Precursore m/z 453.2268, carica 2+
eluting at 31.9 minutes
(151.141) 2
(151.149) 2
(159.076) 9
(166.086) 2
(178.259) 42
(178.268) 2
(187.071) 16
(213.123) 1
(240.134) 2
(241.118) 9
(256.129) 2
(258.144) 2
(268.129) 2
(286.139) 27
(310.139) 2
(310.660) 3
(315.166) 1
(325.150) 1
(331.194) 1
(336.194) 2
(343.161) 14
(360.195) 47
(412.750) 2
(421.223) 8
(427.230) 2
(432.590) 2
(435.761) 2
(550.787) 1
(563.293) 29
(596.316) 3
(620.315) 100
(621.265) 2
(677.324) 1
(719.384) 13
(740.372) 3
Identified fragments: {"166.086": "y1", "310.139": "y3", "563.293": "y5", "620.315": "y6", "310.660": "y6 2+", "719.384": "y7", "360.195": "y7 2+", "187.071": "b2", "286.139": "b3", "343.161": "b4", "596.316": "b6", "740.372": "b8", "268.129": "b3-H2O", "325.150": "b4-H2O", "159.076": "a2", "258.144": "a3", "315.166": "a4"}
Peptide call: DAVGPRSGF 0.99
Formula: C39H60N12O13
Precursor mass error: -1.4 ppm
Matched intensity: 76%
Backbone bonds with an ion: 5 of 8
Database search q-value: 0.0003
Species: Homo sapiens
Order taken from the database: D1-A2, P5-R6, S7-G8

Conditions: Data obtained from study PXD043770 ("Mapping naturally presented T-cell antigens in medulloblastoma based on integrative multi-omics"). This one is from Homo sapiens. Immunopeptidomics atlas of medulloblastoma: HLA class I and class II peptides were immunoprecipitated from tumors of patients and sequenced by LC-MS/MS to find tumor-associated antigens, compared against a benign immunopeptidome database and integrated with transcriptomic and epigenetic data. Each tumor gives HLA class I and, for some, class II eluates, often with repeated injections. Recorded for this sample: material: brain tumor tissue; clinical group: medulloblastoma; extract: HLA class I immunoprecipitation (W6/32). Measurement was carried out with no protease digestion. MS2 spectra: CID, acquired on Orbitrap Fusion Lumos.